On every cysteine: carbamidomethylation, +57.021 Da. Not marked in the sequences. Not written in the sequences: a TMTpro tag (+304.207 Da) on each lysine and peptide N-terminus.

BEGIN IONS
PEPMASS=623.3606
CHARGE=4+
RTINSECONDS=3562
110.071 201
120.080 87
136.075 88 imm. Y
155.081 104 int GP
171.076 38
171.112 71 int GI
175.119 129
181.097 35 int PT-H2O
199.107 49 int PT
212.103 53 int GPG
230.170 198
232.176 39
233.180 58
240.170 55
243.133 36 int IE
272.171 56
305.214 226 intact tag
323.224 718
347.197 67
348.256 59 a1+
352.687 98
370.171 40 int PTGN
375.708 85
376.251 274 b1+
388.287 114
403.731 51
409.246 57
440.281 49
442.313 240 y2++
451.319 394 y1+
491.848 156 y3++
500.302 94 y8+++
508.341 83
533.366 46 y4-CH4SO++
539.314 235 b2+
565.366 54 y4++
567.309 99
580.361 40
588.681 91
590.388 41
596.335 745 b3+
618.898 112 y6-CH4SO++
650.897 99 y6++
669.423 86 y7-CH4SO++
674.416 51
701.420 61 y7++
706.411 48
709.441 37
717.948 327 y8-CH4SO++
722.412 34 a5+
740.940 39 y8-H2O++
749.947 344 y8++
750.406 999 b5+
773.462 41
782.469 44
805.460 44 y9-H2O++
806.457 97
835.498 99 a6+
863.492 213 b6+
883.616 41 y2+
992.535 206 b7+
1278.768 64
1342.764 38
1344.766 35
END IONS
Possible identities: {"AYGPGIEPTGNM(+15.99)VKK": "99%"}
Calculated monoisotopic mass: 2489.4134 Da; Mass error: -0.0 ppm; Share of listed intensity explained: 66%; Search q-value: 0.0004; Species: Homo sapiens; Measured neutral mass: 2489.413 Da; Order taken from the database: P4-G5, G10-N11

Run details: The sample was obtained from Homo sapiens. Enzymatic digestion was performed using trypsin. The fragmentation method was HCD, and the measurements were made on Orbitrap Exploris 480.